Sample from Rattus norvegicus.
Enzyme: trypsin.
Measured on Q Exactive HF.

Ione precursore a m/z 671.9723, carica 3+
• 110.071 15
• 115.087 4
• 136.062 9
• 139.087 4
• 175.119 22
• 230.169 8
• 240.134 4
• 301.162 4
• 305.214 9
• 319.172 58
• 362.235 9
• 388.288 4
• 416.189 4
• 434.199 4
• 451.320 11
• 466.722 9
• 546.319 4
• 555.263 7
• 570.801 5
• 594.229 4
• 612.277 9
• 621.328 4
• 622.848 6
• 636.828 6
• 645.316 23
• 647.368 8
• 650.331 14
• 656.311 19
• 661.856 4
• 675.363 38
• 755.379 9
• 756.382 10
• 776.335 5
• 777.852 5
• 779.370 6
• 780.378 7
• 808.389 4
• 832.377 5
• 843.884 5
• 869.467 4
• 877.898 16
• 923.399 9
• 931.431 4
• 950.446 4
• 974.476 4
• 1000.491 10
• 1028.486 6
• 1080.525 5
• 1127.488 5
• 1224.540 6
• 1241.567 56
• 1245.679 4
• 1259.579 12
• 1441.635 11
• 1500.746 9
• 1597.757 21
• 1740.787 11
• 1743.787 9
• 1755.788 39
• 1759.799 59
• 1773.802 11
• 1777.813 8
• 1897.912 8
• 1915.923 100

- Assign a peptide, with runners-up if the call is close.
  [TMTpro]-GPSEPPDRLS[Phospho]C[Carbamidomethyl]DGSR
Estimated probability: 0.99

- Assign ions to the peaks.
  y1 +R 175.119
y3 +GS 319.172
y4 +D 434.199
y5 +C[Carbamidomethyl] 594.229
b1 +[TMTpro]-G 362.235
b3 +PS 546.319
b4 +E 675.363
b6 +PP 869.467
b8^2 +DR 570.801
y3-18 301.162
y4-18 416.189
y7-98 776.335
y8-98^2 466.722
y11-98 1241.567
y14-98^2 777.852
b10-98^2 661.856
b12-98 1597.757
a4 647.368
tag ion 305.214